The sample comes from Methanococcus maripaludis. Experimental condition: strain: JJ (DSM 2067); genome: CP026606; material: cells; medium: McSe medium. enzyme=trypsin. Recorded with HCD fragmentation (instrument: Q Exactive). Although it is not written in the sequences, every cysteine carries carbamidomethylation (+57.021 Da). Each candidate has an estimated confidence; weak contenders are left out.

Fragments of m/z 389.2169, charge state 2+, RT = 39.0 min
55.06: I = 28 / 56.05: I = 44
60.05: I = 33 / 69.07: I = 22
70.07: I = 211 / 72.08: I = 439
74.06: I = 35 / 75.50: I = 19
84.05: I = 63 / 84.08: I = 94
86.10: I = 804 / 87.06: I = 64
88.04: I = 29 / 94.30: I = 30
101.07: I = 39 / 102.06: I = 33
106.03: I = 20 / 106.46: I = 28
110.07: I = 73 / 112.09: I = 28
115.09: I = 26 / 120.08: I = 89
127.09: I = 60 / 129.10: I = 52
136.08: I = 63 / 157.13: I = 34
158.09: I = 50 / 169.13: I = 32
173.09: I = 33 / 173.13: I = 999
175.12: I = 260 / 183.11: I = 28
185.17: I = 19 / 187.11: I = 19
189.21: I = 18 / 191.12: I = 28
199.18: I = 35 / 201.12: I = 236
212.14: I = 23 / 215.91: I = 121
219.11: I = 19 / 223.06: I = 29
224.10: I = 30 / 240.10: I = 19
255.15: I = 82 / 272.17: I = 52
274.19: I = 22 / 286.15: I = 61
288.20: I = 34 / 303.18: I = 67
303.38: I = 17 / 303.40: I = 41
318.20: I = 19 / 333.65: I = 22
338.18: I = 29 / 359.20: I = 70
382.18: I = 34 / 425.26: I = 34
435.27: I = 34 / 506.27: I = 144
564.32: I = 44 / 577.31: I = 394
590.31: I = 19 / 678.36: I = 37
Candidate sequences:
1. SLAFSPR - firm
Mods: none | Bonds covered: 5 of 6 | From protein: Large ribosomal subunit protein uL3 (rpl3, Q6LX10) | Neutral mass: 776.419 Da | Specificity: one end was not made by the enzyme | Stretches of unproven order: S1-L2
Fragment ions:
55.06: I = 28 = ? / 56.05: I = 44 = ?
60.05: I = 33 = a1 / 69.07: I = 22 = ?
70.07: I = 211 = imm P / 72.08: I = 439 = ?
74.06: I = 35 = ? / 75.50: I = 19 = ?
84.05: I = 63 = ? / 84.08: I = 94 = ?
86.10: I = 804 = imm L/I / 87.06: I = 64 = ?
88.04: I = 29 = ? / 94.30: I = 30 = ?
101.07: I = 39 = ? / 102.06: I = 33 = ?
106.03: I = 20 = ? / 106.46: I = 28 = ?
110.07: I = 73 = ? / 112.09: I = 28 = imm R-NH3
115.09: I = 26 = ? / 120.08: I = 89 = imm F
127.09: I = 60 = ? / 129.10: I = 52 = ?
136.08: I = 63 = ? / 157.13: I = 34 = ?
158.09: I = 50 = y1-NH3 / 169.13: I = 32 = ?
173.09: I = 33 = ? / 173.13: I = 999 = a2
175.12: I = 260 = y1 / 183.11: I = 28 = b2-H2O
185.17: I = 19 = ? / 187.11: I = 19 = ?
189.21: I = 18 = ? / 191.12: I = 28 = internal-AF-CO
199.18: I = 35 = ? / 201.12: I = 236 = b2
212.14: I = 23 = ? / 215.91: I = 121 = ?
219.11: I = 19 = internal-AF / 223.06: I = 29 = ?
224.10: I = 30 = ? / 240.10: I = 19 = ?
255.15: I = 82 = y2-NH3 / 272.17: I = 52 = y2
274.19: I = 22 = ? / 286.15: I = 61 = ?
288.20: I = 34 = ? / 303.18: I = 67 = ?
303.38: I = 17 = ? / 303.40: I = 41 = ?
318.20: I = 19 = ? / 333.65: I = 22 = ?
338.18: I = 29 = ? / 359.20: I = 70 = y3
382.18: I = 34 = ? / 425.26: I = 34 = ?
435.27: I = 34 = ? / 506.27: I = 144 = y4
564.32: I = 44 = ? / 577.31: I = 394 = y5
590.31: I = 19 = ? / 678.36: I = 37 = ?